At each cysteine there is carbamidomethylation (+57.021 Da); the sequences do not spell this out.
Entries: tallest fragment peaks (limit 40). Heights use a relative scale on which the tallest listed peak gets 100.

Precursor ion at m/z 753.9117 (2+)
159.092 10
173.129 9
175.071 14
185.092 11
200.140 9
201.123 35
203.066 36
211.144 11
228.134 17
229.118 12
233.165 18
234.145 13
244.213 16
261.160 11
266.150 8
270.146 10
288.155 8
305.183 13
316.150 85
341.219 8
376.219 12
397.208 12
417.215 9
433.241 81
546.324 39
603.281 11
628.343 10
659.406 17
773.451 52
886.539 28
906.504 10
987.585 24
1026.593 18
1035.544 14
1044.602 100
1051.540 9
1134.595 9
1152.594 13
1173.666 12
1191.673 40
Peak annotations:
234.145  y_2 +SK
305.183  y_3 +A
376.219  y_4 +A
433.241  y_5 +G
546.324  y_6 +I
659.406  y_7 +L
773.451  y_8 +N
886.539  y_9 +I
987.585  y_10 +T
1044.602  y_11 +G
1191.673  y_12 +F
203.066  b_2 +SD
316.150  b_3 +L
1026.593  y_11-H2O
1173.666  y_12-H2O
603.281  b_6-H2O
175.071  a_2
288.155  a_3
200.140  internal-IN-CO
201.123  internal-DL-CO
228.134  internal-IN
229.118  internal-DL
233.165  internal-LF-CO
261.160  internal-LF
341.219  internal-INL
Best match: SDLFGTINLIGAASK
Confidence in the match: 0.99
PTMs: none; Chemical formula: C67H111N17O22; Share of listed intensity explained: 82%; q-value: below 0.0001; Neutral mass: 1505.809 Da; Residues the ladder does not order: S1-D2, S14-K15

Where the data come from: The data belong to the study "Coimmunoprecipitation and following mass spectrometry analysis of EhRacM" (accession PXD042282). The sample derives from Entamoeba histolytica HM-1:IMSS. Recorded for this sample: strain: HM-1:IMSS; material: trophozoites; genotype: HA-EhRacM overexpression; treatment: DSP crosslinking; medium: BIS medium; extract: anti-HA co-immunoprecipitation eluate. Protein cleavage by trypsin. Acquisition instrument: Orbitrap Fusion Lumos.